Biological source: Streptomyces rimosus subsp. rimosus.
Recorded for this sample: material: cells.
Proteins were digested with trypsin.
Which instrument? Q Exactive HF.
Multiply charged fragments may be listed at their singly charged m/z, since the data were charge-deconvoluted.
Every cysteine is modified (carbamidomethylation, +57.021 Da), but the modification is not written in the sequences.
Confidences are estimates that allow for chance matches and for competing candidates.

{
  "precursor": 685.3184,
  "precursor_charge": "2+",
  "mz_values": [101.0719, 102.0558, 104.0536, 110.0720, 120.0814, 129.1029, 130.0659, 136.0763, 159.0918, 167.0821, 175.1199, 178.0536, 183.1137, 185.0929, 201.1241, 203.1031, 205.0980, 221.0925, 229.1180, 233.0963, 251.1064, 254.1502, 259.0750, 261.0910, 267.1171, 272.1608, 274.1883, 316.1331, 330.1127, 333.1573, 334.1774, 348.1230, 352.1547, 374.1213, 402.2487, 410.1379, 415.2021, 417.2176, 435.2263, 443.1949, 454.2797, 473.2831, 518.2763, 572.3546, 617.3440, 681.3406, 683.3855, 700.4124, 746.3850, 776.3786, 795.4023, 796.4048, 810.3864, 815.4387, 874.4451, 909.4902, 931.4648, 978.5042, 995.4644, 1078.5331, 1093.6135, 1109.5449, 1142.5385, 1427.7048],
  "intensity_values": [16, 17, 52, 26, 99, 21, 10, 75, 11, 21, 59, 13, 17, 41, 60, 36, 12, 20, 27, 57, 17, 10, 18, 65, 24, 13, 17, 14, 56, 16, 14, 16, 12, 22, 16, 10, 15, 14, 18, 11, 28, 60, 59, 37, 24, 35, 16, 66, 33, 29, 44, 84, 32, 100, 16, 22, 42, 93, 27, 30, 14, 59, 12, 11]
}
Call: EMMYDQVAQVR
ID confidence: 0.99
Close rivals: none
Calculated monoisotopic mass: 1368.6166 Da | Bond coverage: 9 of 10 | Source protein: Linear gramicidin synthase subunit B (lgrB1, A0ABY3YSQ8) | Residues: 710-720 | Species: Streptomyces rimosus | Measured neutral mass: 1368.622 Da
Matched peaks:
m/z 101.0719: imm Q
m/z 102.0558: a1
m/z 104.0536: imm M
m/z 136.0763: imm Y
m/z 175.1199: y1
m/z 233.0963: a2
m/z 261.0910: b2
m/z 274.1883: y2
m/z 374.1213: b3-H2O
m/z 402.2487: y3
m/z 410.1379: int(MYD)
m/z 473.2831: y4
m/z 572.3546: y5
m/z 683.3855: y6-NH3
m/z 700.4124: y6
m/z 815.4387: y7
m/z 978.5042: y8
m/z 1109.5449: y9